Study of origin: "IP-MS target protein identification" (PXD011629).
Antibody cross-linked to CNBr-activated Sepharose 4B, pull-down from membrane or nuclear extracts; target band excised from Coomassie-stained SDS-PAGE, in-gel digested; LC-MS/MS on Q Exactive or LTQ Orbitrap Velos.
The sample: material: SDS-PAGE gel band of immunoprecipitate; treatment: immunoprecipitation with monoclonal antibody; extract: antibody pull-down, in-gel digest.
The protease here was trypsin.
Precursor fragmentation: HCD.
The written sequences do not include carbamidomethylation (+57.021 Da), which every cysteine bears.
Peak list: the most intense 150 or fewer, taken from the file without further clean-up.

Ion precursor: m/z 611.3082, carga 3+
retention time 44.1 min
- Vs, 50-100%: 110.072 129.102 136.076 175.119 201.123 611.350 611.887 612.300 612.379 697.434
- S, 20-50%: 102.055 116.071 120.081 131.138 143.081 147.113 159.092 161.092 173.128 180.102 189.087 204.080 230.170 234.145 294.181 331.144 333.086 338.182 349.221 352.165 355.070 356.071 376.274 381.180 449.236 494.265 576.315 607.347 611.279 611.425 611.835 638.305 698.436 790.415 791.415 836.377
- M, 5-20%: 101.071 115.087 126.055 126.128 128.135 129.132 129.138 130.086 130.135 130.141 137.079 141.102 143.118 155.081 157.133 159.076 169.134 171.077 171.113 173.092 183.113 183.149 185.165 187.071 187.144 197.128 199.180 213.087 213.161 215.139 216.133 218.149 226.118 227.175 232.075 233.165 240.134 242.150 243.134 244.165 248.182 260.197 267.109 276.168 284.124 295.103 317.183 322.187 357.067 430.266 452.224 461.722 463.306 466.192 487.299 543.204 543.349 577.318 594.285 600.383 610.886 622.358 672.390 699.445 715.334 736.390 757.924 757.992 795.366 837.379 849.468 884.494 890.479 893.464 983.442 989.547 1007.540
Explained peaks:
101.071  imm Q
102.055  imm E
110.072  imm H
129.102  y_1-H2O
130.086  y_1-NH3
147.113  y_1
161.092  a_2
171.077  b_2-H2O
189.087  b_2
216.133  y_2-H2O
234.145  y_2
317.183  y_3-CH4SO
381.180  y_3
430.266  y_4-CH4SO
494.265  y_4
543.349  y_5-CH4SO
607.347  y_5
672.390  y_6-CH4SO
736.390  y_6
849.468  y_7
983.442  b_9
1007.540  y_9
Candidate: TSLEEHQSALELIM[+15.9949]SK, probability 99%
Calculated mass: 1830.9033 Da | Precursor error: -0.3 ppm | Explained intensity: 21% | Cleavages seen: 9 of 15 | Observed mass: 1830.903 Da | Order taken from the database: T1-S2, L3-Q7, S8-A9